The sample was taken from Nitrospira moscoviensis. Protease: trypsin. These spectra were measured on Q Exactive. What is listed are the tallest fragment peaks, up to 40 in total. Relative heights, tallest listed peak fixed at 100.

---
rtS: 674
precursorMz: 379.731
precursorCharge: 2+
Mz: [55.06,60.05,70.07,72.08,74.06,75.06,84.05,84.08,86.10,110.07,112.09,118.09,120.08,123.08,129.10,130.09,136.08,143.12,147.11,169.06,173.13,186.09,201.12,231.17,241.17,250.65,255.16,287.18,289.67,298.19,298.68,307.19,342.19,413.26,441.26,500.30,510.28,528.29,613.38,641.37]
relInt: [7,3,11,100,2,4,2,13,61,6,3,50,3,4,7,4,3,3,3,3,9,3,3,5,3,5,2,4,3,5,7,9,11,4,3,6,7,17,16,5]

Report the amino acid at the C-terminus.
Valine, i.e. V.

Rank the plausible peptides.
GQRVSLV (confidence 0.95)

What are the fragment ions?
y1 (118.09), y2 (231.17), b2 (186.09), b3 (342.19), b4 (441.26), b5 (528.29), b6 (641.37), b2-NH3 (169.06), b5-H2O (510.28), a4 (413.26), a5 (500.30), a6 (613.38), internal SL-CO (173.13), internal SL (201.12), imm. S (60.05), imm. V (72.08), imm. Q-NH3 (84.05), imm. L/I (86.10), imm. R-NH3 (112.09)